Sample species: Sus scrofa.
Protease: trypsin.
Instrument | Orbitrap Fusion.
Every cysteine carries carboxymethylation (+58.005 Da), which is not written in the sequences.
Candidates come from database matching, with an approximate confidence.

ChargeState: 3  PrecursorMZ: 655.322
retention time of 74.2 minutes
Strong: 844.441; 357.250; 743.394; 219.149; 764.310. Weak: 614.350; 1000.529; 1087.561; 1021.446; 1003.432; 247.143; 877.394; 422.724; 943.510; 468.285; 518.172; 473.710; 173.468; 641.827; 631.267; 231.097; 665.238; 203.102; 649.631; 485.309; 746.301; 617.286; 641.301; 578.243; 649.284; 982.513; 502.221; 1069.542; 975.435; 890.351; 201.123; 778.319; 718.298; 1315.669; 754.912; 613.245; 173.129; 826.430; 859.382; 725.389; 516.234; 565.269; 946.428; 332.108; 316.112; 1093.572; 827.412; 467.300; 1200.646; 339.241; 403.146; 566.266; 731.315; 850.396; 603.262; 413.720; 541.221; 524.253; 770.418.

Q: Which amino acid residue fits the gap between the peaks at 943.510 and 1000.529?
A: That is a gap of 57.019, so it matches glycine (G) (residue mass 57.021).

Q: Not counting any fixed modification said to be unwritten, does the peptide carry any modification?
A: None to report.

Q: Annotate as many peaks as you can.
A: 173.129: int(LS-CO), 201.123: int(LS), 203.102: int(TE-CO), 219.149: a2, 231.097: int(TE), 247.143: b2, 316.112: int(DEA), 332.108: int(SDE), 339.241: y3-H2O, 357.250: y3, 403.146: int(SDEA), 413.720: y7-H2O^2+, 422.724: y7^2+, 467.300: y4-H2O, 468.285: y4-NH3, 485.309: y4, 578.243: b5, 614.350: y5, 631.267: b6-H2O, 649.284: b6, 725.389: y6-H2O, 743.394: y6, 746.301: b7-H2O, 764.310: b7, 826.430: y7-H2O, 827.412: y7-NH3, 844.441: y7, 859.382: b8-H2O, 877.394: b8, 943.510: y8, 982.513: y9-H2O, 1000.529: y9, 1003.432: b10-H2O, 1021.446: b10, 1069.542: y10-H2O, 1087.561: y10, 1200.646: y11, 1315.669: y12

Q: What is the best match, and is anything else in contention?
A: VFSDEADLSGVTEEQPLK [99%]

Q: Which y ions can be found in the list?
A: y3, y4, y5, y6, y7, y8, y9, y10, y11 and y12.

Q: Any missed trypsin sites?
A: Missed cleavages: none.

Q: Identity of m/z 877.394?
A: You are looking at b8 at m/z 877.394, which corresponds to the first 8 residues (VFSDEADL), charge 1+.

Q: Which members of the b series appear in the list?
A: b2, b5, b6, b7, b8 and b10.